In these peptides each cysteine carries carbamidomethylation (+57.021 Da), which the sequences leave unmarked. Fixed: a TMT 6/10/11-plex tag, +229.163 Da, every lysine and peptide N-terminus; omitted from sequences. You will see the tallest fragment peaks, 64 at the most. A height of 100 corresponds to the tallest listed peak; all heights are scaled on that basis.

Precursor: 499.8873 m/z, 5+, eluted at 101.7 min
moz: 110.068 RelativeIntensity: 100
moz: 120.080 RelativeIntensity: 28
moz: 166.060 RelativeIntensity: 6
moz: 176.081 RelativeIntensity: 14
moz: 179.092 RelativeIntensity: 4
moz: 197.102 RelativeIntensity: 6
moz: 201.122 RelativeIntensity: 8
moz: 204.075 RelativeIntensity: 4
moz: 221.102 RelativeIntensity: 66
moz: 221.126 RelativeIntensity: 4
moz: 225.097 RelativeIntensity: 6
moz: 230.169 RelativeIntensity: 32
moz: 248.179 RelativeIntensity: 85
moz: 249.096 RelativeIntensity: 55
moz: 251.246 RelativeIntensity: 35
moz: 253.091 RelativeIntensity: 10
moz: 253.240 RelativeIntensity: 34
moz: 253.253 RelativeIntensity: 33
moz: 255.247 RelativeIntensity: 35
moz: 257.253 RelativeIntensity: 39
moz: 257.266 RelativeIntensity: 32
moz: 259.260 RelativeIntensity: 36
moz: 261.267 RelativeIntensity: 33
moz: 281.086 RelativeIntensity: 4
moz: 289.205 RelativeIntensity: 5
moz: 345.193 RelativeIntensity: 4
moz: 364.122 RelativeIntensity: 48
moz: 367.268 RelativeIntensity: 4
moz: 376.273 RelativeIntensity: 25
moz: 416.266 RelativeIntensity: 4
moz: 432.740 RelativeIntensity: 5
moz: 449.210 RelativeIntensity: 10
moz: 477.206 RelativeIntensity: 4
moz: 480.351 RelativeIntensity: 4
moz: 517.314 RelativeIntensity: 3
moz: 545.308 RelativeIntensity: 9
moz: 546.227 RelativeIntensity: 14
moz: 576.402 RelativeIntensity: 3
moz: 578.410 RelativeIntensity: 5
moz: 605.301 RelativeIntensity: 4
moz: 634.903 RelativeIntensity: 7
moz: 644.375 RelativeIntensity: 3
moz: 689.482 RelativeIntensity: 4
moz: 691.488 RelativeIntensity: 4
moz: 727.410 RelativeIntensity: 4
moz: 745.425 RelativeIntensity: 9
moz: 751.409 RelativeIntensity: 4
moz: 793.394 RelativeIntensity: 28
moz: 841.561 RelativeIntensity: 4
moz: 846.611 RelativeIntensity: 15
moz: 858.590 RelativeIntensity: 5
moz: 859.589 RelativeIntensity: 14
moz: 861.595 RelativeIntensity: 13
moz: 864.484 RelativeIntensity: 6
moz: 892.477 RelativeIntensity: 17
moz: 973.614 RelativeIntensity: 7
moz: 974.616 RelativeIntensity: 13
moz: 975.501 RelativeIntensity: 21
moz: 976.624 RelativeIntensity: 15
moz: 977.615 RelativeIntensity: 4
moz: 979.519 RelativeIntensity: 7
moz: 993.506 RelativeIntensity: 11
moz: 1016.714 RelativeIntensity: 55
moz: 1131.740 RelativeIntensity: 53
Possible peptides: {"Q(-17.03)HDISVTFSHDGLLKK": "70%"}
Precursor neutral mass: 2494.400 Da
Fragment assignments: 110.068 H immonium, 120.080 F immonium, 230.169 tag ion, 367.268 y2^2+, 376.273 y1, 480.351 y4^2+, 605.301 b9-H2O^2+, 634.903 y7^2+, 793.394 b5, 846.611 y3, 975.501 b7-H2O, 993.506 b7, 1016.714 y5, 1131.740 y6

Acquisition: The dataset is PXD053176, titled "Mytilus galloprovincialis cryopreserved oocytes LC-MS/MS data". Sample from Mytilus galloprovincialis. The sample: material: oocytes; multiplexed conditions: seawater control, DMSO 1.5 M, ethylene glycol 1.5 M, each cryoprotectant with flash freezing or monitored slow freezing; fraction: 7. Protein cleavage by trypsin. Mass spectrometer used: LTQ Orbitrap Elite.